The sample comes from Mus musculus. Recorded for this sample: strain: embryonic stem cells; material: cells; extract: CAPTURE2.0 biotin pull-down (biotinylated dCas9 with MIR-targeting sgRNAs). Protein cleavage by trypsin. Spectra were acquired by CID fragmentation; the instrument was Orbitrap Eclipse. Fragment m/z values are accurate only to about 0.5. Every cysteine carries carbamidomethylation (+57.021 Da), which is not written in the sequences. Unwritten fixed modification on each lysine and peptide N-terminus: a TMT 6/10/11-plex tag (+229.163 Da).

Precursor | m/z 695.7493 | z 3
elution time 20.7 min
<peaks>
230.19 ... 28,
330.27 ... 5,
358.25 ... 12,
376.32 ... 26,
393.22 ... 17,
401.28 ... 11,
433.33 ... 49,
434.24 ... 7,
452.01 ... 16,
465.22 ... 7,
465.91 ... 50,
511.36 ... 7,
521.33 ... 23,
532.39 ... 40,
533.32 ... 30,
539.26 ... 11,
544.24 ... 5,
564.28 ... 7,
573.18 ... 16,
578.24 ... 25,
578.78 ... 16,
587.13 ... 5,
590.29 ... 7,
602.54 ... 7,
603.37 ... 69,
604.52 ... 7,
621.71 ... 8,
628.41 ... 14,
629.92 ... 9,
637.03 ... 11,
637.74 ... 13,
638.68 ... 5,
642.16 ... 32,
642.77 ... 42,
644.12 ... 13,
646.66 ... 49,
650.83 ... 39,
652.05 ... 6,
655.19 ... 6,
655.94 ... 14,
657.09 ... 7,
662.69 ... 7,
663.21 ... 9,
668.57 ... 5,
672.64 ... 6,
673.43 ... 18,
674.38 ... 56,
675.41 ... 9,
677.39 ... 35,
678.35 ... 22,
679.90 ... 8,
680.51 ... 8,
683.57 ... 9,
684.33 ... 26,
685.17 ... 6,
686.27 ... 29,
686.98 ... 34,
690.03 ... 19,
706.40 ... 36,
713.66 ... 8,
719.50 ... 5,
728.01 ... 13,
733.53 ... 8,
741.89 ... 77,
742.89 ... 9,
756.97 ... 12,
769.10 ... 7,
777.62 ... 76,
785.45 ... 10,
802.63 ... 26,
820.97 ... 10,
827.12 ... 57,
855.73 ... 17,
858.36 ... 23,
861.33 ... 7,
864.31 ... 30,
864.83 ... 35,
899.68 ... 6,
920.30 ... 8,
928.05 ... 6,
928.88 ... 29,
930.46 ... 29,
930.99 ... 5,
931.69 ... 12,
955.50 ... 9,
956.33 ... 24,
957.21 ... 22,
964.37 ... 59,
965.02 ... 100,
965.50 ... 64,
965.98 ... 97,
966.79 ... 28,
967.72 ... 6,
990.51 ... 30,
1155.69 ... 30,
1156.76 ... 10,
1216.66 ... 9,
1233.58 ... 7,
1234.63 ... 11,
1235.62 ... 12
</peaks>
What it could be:
#1 QSQKPQQQAAVGK	0.99
Modified residues: only the fixed ones; Monoisotopic mass: 2084.2311 Da; Explained intensity: 39%; Bonds covered: 9 of 12; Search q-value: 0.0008; Protein match: PHD finger protein 3 (Phf3, B2RQG2); Organism: Mus musculus; Measured neutral mass: 2084.226 Da; Residues whose order the peaks leave open: K4-Q7
Marked peaks: y(1) at 376.32 | y(2) at 433.33 | y(3) at 532.39 | y(4) at 603.37 | y(5) at 674.38 | y(6) at 802.63 | y(10)^2 at 756.97 | y(11)^2 at 820.97 | y(12)^2 at 864.83 | b(1) at 358.25 | b(3) at 573.18 | b(7)^2 at 642.77 | b(8)^2 at 706.40 | b(9)^2 at 741.89 | b(10)^2 at 777.62 | b(11)^2 at 827.12 | y(6)-17 at 785.45 | a(1) at 330.27 | y(7)^2 or b(4)^2 at 465.91 | y(9)^2 or b(6)^2 at 578.24 | b(12)^2 or y(12)-18^2 at 855.73 | y(7) or b(4) at 930.46 | y(9) or b(6) at 1155.69 | prec-18^3 at 690.03 | y(2) iso1 at 434.24 | y(4) iso1 at 604.52 | y(5) iso1 at 675.41